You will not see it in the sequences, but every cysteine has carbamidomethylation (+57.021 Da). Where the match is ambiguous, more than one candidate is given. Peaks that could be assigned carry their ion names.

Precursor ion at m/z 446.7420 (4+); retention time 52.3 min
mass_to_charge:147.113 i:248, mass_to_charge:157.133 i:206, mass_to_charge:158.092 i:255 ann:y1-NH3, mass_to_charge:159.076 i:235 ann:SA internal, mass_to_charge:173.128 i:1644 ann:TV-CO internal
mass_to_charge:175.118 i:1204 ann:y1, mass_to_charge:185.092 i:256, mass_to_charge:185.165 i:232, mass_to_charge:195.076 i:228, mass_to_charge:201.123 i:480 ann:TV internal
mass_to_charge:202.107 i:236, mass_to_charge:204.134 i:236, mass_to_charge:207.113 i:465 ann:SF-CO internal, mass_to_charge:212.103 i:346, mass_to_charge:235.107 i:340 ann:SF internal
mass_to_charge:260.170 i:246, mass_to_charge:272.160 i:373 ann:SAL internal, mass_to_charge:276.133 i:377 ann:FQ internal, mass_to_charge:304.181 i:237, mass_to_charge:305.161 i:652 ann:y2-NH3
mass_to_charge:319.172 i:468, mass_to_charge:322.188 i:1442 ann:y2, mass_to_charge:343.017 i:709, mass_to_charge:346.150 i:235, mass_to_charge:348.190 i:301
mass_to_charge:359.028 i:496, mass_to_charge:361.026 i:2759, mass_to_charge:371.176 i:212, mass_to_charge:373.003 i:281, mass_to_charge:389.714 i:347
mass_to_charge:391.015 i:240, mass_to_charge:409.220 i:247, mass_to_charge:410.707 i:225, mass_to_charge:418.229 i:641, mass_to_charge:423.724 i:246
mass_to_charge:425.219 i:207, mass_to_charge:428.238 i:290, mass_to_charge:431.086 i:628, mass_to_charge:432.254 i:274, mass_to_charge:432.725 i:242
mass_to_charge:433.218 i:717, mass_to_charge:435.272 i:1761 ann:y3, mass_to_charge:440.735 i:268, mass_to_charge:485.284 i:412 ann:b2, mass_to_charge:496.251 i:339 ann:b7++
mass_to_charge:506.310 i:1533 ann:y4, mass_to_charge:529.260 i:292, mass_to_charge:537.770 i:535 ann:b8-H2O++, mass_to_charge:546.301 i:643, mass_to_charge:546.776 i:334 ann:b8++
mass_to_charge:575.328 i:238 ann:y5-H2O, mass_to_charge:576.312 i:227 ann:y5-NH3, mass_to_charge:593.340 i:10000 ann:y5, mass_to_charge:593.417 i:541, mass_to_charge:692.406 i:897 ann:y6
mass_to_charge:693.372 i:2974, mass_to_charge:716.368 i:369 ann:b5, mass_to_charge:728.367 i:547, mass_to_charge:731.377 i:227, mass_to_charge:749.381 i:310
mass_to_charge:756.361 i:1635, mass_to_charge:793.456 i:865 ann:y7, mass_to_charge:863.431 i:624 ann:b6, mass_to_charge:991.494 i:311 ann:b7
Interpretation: K[GG]K[GG]GSSFQTVSALFR
Conf.: probable
Modifications: a diglycine remnant of ubiquitin on K1 and a diglycine remnant of ubiquitin on K2 | Chemical formula: C78H126N24O24 | Theoretical neutral mass: 1782.9377 Da | Mass error: +0.7 ppm | Intensity explained: 57% | Backbone bonds with an ion: 10 of 13

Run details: The analysed material came from Mus musculus. Sample details: material: tibialis anterior muscle (pooled); extract: diGly (K-ε-GG) ubiquitin remnant peptide enrichment. The sample was digested using trypsin. Setup: Orbitrap Fusion Lumos, HCD.